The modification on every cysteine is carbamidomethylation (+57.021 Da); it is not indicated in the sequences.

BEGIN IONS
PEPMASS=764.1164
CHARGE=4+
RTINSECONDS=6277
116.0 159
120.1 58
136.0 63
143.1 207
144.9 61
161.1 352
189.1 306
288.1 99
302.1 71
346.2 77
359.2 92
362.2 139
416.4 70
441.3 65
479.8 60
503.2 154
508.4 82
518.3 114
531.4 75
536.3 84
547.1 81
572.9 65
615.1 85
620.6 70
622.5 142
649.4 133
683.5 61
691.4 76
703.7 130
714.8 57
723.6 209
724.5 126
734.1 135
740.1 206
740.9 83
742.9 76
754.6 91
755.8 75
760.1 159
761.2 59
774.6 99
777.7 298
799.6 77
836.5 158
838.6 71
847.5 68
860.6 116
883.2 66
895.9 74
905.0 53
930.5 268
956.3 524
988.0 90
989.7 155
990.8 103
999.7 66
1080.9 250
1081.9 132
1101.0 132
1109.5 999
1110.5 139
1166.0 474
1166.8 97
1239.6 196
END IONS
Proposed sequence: STNGDTFLGGEDFDN(deam)RVVEYLTAEFKK, 0.90
Modified residues: deamidation on N15
Molecular formula: C135H201N33O48
Mass error: +2.1 ppm
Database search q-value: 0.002
Precursor neutral mass: 3052.436 Da
Residues whose order the peaks leave open: N3-D5, F7-E11, F13-D14, N15-E19, Y20-L21, A23-K27
Ions assigned: y(5) 622.5, y(6) 723.6, y(8) 999.7, y(13)++ 799.6, y(15)++ 930.5, y(16)++ 988.0, y(21)++ 1239.6, y(22)+++ 860.6, y(25)+++ 956.3, y(26)+++ 989.7, b(2) 189.1, b(17)-H2O++ 905.0, a(2) 161.1, b(8) or y(7) 836.5, b(20)++ or y(19)++ 1109.5, b(21)++ or y(20)++ 1166.0, precursor-H2O++++ 760.1, imm(F) 120.1, imm(Y) 136.0, y(6) isotope 724.5

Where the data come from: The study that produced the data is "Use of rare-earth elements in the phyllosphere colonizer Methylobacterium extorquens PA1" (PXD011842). Species of origin: Methylorubrum extorquens PA1. Recorded for this sample: strain: PA1; material: bacterial cells. The enzyme used for digestion was trypsin. How were the spectra acquired? On Orbitrap Fusion, using HCD. Low-resolution MS/MS; allow 0.5 m/z on fragment masses.